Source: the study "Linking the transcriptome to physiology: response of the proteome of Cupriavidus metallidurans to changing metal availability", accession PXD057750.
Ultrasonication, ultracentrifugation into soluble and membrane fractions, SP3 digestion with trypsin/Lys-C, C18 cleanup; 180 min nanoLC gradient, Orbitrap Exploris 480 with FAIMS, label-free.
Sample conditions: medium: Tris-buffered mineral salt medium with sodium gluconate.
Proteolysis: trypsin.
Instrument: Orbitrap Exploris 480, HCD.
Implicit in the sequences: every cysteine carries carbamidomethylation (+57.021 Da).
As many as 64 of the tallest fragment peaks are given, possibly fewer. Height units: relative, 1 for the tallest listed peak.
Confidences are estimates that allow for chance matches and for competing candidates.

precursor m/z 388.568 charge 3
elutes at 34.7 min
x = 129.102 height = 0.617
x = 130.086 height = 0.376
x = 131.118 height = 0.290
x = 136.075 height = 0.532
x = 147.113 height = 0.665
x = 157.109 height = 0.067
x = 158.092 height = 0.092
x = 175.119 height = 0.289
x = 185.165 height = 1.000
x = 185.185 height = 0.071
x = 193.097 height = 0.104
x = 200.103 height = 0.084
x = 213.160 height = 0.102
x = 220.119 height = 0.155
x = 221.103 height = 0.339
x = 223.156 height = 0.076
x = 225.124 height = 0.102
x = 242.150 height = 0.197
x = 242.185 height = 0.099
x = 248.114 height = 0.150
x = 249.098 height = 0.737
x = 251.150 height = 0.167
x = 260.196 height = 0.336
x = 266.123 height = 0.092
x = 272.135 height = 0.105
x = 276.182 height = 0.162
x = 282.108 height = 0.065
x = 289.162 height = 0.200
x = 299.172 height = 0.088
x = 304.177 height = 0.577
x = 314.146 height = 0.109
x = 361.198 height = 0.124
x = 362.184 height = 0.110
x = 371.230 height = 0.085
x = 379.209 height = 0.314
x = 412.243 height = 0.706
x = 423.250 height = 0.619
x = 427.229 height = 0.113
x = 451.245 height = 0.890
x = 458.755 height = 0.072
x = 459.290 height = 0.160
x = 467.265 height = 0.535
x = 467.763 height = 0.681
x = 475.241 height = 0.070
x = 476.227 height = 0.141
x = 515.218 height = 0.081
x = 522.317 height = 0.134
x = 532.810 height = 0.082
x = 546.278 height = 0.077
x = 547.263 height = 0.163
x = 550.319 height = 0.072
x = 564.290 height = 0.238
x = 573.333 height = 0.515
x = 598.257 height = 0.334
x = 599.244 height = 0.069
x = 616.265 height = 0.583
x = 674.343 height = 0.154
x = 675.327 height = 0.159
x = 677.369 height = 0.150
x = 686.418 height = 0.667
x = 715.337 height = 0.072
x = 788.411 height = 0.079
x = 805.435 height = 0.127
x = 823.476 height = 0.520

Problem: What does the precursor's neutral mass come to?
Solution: 1162.682 Da, which is the difference m/z − 1.00728 multiplied by 3.

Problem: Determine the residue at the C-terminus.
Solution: Residue: lysine (K).

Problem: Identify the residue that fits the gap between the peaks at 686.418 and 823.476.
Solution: The two peaks differ by 137.058; this matches histidine (H), residue mass 137.059.

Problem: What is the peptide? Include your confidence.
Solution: VIQHLNAQLK, 99%

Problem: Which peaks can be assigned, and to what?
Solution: y1 147.113; y2 260.196; y4 459.290; y5 573.333; y6 686.418; y7 823.476; y7²⁺ 412.243; y9²⁺ 532.810; b2 213.160; y1-H2O 129.102; y1-NH3 130.086; y2-H2O 242.185; y3-NH3 371.230; y8-NH3²⁺ 467.763; a2 185.165; int. LNA 299.172; int. NAQ 314.146; int. IQH 379.209; int. LNAQ 427.229

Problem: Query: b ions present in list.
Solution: b2.

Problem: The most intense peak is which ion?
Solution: m/z 185.165 is due to a2, that is, the first 2 residues (VI), charge 1+, minus CO.

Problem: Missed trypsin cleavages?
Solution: Count: 0.